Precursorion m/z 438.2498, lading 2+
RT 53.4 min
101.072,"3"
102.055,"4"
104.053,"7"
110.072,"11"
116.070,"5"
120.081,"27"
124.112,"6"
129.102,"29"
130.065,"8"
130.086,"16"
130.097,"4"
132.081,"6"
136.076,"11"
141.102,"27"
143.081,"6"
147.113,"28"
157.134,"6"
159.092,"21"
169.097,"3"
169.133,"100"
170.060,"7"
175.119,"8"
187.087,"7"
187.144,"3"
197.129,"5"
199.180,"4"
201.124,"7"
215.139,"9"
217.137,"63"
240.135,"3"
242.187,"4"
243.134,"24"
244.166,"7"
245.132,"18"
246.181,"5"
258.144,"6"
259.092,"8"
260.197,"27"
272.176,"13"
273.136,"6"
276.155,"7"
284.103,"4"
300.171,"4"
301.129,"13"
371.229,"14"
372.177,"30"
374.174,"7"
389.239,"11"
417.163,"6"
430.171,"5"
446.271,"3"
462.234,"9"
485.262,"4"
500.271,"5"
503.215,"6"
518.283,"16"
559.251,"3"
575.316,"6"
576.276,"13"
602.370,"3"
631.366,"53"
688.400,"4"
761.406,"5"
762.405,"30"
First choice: LMLEELK (firm)
Molecular formula: C39H70N8O12S
Monoisotopic mass: 874.4834 Da
Precursor error: +1.9 ppm
Intensity explained: 45%
From protein: RNA-splicing ligase RtcB homolog (RtcB, Q9VIW7)
Residues: 46-52
Peak identities: 217.137 a2 | 631.366 y5 | 372.177 internal-LEE | 762.405 y6 | 129.102 y1-H2O | 147.113 y1 | 260.197 y2 | 245.132 b2 | 130.086 y1-NH3 | 518.283 y4 | 371.229 y3-H2O | 389.239 y3 | 104.053 imm(M) | 374.174 internal-MLE | 503.215 internal-MLEE | 500.271 y4-H2O | 485.262 internal-LEEL | 242.187 y2-H2O | 102.055 imm(E)

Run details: Source species: Drosophila melanogaster. Enzymatic digestion was performed using trypsin. The instrument in this experiment was Q Exactive; ions were fragmented by HCD.